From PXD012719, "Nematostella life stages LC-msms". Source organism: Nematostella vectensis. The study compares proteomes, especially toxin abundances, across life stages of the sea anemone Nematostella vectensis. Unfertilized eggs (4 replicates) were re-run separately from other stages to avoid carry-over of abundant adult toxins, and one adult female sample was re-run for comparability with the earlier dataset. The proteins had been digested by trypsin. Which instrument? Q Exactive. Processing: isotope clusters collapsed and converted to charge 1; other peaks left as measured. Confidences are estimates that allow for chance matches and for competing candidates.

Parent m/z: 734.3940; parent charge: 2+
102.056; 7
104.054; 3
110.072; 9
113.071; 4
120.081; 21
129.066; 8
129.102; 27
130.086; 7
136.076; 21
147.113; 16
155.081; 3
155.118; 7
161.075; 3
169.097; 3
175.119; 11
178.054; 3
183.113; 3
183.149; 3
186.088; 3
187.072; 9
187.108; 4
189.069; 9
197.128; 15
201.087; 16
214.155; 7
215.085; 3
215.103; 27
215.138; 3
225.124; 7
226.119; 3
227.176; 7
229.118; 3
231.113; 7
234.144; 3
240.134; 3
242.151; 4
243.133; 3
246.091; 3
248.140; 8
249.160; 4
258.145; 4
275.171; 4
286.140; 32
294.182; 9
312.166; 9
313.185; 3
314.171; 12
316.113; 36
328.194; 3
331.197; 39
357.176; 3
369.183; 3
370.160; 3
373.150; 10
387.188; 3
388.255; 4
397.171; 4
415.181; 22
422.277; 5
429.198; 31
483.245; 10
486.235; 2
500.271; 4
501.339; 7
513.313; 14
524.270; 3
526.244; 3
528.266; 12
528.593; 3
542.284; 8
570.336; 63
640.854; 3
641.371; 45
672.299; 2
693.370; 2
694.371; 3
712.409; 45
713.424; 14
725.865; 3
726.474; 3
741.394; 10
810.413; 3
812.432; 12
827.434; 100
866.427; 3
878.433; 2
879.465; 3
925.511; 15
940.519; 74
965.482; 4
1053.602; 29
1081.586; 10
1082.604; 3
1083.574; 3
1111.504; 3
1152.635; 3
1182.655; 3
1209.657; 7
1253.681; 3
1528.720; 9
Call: VDAELLDAAGPQLR
Match probability: 99%
Mods: none
Chemical formula: C63H106N18O22
Calculated monoisotopic mass: 1466.7729 Da
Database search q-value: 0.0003
Order taken from the database: V1-D2, P11-L13
What each peak is: 102.056 -> immonium E | 129.066 -> internal AG | 155.081 -> internal GP | 175.119 -> y1 | 187.072 -> internal DA | 187.108 -> a2 | 201.087 -> internal AE | 214.155 -> internal QL-CO | 215.103 -> b2 | 215.138 -> internal EL-CO | 225.124 -> internal EL-H2O | 226.119 -> internal PQ | 227.176 -> internal LL | 229.118 -> internal LD | 242.151 -> internal QL | 243.133 -> internal EL | 258.145 -> a3 | 286.140 -> b3 | 314.171 -> internal AEL | 316.113 -> internal DAE | 387.188 -> a4 | 397.171 -> b4-H2O | 415.181 -> b4 | 429.198 -> internal DAEL | 500.271 -> a5 | 513.313 -> y4 | 528.266 -> b5 | 570.336 -> y5 | 641.371 -> y6 | 712.409 -> y7 | 810.413 -> y8-NH3 | 827.434 -> y8 | 940.519 -> y9 | 1053.602 -> y10 | 1182.655 -> y11 | 1253.681 -> y12